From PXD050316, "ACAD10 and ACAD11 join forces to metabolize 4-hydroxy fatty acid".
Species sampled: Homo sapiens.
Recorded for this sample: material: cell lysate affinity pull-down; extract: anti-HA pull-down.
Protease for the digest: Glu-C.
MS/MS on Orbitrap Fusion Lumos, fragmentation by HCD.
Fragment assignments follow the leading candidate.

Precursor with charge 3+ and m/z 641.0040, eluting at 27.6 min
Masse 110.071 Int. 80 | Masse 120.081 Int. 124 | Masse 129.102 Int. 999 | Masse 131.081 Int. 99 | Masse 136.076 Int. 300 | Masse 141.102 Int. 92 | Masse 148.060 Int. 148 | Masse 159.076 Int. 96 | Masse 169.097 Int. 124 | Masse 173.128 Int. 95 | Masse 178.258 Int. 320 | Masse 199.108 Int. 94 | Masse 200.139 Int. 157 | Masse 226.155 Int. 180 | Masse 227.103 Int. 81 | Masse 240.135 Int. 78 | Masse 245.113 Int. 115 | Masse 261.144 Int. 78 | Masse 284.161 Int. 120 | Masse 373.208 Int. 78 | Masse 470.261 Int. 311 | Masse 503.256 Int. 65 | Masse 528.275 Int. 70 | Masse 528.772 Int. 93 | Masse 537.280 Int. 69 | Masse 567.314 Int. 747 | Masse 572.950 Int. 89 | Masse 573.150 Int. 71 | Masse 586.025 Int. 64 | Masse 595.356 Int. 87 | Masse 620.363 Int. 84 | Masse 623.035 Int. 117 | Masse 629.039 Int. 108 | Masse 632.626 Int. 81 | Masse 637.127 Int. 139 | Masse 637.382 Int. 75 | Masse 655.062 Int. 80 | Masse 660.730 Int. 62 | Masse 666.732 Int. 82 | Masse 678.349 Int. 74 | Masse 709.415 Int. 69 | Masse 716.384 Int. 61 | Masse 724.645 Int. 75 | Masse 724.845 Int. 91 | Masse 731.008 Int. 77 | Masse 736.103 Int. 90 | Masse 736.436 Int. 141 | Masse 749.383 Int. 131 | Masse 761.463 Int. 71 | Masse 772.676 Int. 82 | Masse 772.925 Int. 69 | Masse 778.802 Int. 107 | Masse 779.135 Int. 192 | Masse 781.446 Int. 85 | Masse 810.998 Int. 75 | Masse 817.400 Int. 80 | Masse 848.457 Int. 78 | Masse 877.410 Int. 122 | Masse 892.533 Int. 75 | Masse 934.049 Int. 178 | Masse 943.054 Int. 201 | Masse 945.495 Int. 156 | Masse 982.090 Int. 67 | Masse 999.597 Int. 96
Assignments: 148.060 is y1 | 261.144 is y2 | 678.349 is y6 | 749.383 is y7 | 848.457 is y8 | 159.076 is b2 | 817.400 is b8 | 945.495 is b9 | 537.280 is b10^2 | 503.256 is y4-NH3 | 528.275 is b10-H2O^2 | 131.081 is a2
Proposed peptide: SAAQTRAMKQVAGTMKLE
Est. probability: 0.90
PTMs: none; Formula: C79H141N25O26S2; Monoisotopic mass: 1919.9921 Da; Share of listed intensity explained: 13%; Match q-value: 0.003; Protein: ATP synthase F(1) complex subunit alpha, mitochondrial (ATP5F1A, P25705); Protein positions: 419-436; Protein's organism: Homo sapiens; Termini: one end was not made by the enzyme